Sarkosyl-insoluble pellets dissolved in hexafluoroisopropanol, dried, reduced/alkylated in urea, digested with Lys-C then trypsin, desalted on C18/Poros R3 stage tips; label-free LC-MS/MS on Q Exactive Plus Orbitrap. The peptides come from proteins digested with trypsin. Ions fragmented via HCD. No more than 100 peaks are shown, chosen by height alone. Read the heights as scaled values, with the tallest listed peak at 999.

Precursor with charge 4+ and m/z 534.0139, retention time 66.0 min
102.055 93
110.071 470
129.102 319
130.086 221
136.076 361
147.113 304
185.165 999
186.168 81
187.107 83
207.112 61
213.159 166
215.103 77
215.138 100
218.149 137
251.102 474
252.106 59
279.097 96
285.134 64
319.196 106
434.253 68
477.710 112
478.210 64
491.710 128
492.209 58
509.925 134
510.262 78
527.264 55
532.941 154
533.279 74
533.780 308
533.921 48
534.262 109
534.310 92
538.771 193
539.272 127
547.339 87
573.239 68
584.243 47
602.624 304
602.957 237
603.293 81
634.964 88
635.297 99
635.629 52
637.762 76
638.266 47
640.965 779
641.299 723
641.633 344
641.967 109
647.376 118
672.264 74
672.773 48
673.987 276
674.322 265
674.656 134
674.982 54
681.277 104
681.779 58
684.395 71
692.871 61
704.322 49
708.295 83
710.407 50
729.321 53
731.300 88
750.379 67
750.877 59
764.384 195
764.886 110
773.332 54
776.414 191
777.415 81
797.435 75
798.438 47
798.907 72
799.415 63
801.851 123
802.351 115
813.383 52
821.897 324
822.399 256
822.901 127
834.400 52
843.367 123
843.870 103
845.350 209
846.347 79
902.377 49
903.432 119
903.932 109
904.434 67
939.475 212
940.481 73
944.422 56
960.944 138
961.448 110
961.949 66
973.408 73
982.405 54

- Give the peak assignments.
  - 185.165: a2
- 640.965: y16+++
- 641.299: y16+++ 13C
- 251.102: internal DY-CO
- 110.071: H immonium
- 136.076: Y immonium
- 641.633: y16+++ 13C2
- 821.897: y14++
- 129.102: y1-H2O
- 147.113: y1
- 602.624: y15+++
- 673.987: y17+++
- 674.322: y17+++ 13C
- 822.399: y14++ 13C
- 602.957: y15+++ 13C
- 130.086: y1-NH3
- 939.475: y8
- 764.384: y13++
- 538.771: y9++
- 776.414: y7
- 213.159: b2
- 960.944: y16++
- 218.149: y2
- 509.925: y13+++
- 674.656: y17+++ 13C2
- 822.901: y14++ 13C2
- 539.272: y9++ 13C
- 903.432: y15++
- 647.376: y6
- 764.886: y13++ 13C
- 961.448: y16++ 13C
- 903.932: y15++ 13C
- 641.967: y16+++ 13C3
- 319.196: y3
- 279.097: internal DY
- 102.055: E immonium
- 187.107: internal VD-CO
- 603.293: y15+++ 13C2
- 186.168: a2 13C
- 777.415: y7 13C
- 510.262: y13+++ 13C
- 215.103: internal VD
- 940.481: y8 13C
- 904.434: y15++ 13C2
- 961.949: y16++ 13C2
- 252.106: internal DY-CO 13C
- 813.383: y14-NH3++

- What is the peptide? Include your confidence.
  LVDYDSARHHYESLQTAK (0.99)

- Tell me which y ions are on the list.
  y1, y2, y3, y6, y7, y8, y9, y13, y14, y15, y16 and y17.

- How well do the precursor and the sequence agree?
  Theoretical m/z = 534.0144, thus error = -1.0 ppm.

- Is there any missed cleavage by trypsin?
  Total missed: 1 (after R8).